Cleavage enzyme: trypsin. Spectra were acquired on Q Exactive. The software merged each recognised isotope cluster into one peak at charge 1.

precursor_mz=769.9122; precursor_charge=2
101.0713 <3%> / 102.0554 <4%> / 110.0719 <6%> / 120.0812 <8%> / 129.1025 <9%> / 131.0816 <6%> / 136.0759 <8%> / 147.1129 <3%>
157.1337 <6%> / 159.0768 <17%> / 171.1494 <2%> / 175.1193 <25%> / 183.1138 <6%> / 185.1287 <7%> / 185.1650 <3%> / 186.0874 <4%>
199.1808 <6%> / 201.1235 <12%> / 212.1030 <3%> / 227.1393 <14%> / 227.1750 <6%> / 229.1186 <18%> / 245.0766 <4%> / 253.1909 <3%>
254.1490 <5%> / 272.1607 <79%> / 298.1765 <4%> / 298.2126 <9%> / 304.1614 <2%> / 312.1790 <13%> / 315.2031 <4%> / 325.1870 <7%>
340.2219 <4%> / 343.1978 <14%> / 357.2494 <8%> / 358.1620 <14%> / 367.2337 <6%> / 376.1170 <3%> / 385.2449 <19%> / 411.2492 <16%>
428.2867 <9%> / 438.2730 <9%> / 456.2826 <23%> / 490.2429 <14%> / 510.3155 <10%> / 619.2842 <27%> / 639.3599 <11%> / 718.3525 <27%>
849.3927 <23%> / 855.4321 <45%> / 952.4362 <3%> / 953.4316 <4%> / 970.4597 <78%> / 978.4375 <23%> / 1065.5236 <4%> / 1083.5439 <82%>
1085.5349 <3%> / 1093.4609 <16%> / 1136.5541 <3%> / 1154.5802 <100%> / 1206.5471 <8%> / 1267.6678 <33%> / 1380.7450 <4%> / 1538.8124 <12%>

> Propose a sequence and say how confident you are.
SALLALDSEEVVHR [very strong]

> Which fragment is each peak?
ion	m/z
y10	1154.58
y9	1083.54
b3	272.16
y8	970.46
y7	855.43
y11	1267.67
y1	175.12
b5	456.28
b4	385.24
internal LD	229.12
b2	159.08
y3	411.25
internal EEV	358.16
y2	312.18
prec	1538.81
internal LD-CO	201.12
y5	639.36
y4	510.32
b5-H2O	438.27
internal ALL	298.21
a5	428.29
a4	357.25
internal AL	185.13
b4-H2O	367.23
internal LL	227.18
immonium H	110.07
internal LL-CO	199.18
a2	131.08
internal AL-CO	157.13
b3-H2O	254.15
immonium E	102.06
y8-NH3	953.43
y12	1380.75